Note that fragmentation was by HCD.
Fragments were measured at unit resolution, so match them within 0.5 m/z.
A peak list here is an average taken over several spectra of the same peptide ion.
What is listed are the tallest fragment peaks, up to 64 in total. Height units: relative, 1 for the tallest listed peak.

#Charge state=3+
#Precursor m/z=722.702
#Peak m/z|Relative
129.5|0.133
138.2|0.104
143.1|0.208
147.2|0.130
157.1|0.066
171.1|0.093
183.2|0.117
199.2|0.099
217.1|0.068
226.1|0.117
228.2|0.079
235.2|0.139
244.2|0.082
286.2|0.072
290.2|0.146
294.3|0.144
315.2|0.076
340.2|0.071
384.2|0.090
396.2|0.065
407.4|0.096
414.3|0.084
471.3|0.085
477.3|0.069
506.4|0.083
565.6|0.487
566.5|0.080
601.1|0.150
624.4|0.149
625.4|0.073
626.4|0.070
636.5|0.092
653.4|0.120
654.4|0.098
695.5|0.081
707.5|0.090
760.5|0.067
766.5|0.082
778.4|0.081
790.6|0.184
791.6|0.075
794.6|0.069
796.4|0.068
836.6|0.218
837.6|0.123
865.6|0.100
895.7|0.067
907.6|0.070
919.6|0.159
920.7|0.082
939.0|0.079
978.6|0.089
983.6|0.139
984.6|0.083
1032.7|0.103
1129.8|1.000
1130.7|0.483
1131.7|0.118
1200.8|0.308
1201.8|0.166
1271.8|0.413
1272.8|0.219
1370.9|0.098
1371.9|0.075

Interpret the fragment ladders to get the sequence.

Precursor at m/z 722.702 and 3+, hence neutral mass 2165.084 Da.

y series read C-terminus first; origin at water plus a proton (19.018):
y1 147.2: +128.2 = K/Q
y2 294.3: +147.1 = F
y3 407.4: +113.1 = L/I
y4 506.4: +99.0 = V
y5 653.4: +147.0 = F
y6 790.6: +137.2 = H
y7 919.6: +129.0 = E
y8 1032.7: +113.1 = L/I
y9 1129.8: +97.1 = P
y10 1200.8: +71.0 = A
y11 1271.8: +71.0 = A
y12 1370.9: +99.1 = V
MH+ exceeds the last y ion by 795.2, corresponding to a stretch that the mass alone does not identify

b ions read from the N-terminal end; the starting point is a proton (1.007):
b2 143.1: +142.1 = maybe A + A
b3 290.2: +147.1 = maybe F, or M(+15.99)
b 796.4: +506.2 = a stretch that the mass alone does not identify

The steps fix (142.1 Da)(147.1 Da)(506.2 Da)VAAPLEHFVLF(K/Q), where a mass stands for residues that they leave open. L = Leu or Ile.

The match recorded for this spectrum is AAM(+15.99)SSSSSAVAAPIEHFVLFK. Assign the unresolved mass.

142.1 Da is AA, whose residues add up to 142.074.
147.1 Da is M(+15.99), whose residues add up to 147.035.
506.2 Da is SSSSSA, whose residues add up to 506.197.
Calculated mass 2165.083 Da; observed 2165.084 Da.

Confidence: 0.99
Fragment ions: 147.2 = y1 | 294.3 = y2 | 407.4 = y3 | 506.4 = y4 | 653.4 = y5 | 790.6 = y6 | 919.6 = y7 | 1032.7 = y8 | 1129.8 = y9 | 565.6 = y9++ | 1200.8 = y10 | 601.1 = y10++ | 1271.8 = y11 | 1370.9 = y12 | 895.7 = y17++ | 939.0 = y18++ | 143.1 = b2 | 290.2 = b3 | 796.4 = b9 | 624.4 = b14++ | 778.4 = b9-H2O | 636.5 = y11++ or y5-NH3 | 791.6 = y6 M+1 | 920.7 = y7 M+1 | 1130.7 = y9 M+1 | 1201.8 = y10 M+1 | 1272.8 = y11 M+1 | 1371.9 = y12 M+1